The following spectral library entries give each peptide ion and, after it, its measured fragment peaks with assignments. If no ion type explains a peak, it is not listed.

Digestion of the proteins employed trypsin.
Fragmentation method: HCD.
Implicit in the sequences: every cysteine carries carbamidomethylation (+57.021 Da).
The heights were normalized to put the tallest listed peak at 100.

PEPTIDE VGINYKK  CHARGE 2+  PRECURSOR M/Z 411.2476
129.102 33 a2
130.086 8 y1-NH3
136.076 4 Y immonium
143.118 8 int. GI-CO
147.113 13 y1
157.097 15 b2
171.113 4 int. GI
228.135 4 int. IN
250.119 3 int. NY-CO
257.198 2 y2-H2O
270.181 1 b3
275.208 12 y2
278.113 5 int. NY
285.156 12 int. GIN
292.166 8 int. YK
333.203 8 y5 2+
361.713 18 y6 2+
384.223 1 b4
391.200 1 int. INY
438.271 15 y3
448.217 6 int. GINY
552.315 33 y4
665.399 17 y5
705.391 3 y6-NH3
722.420 100 y6
Confidence: confident, 99%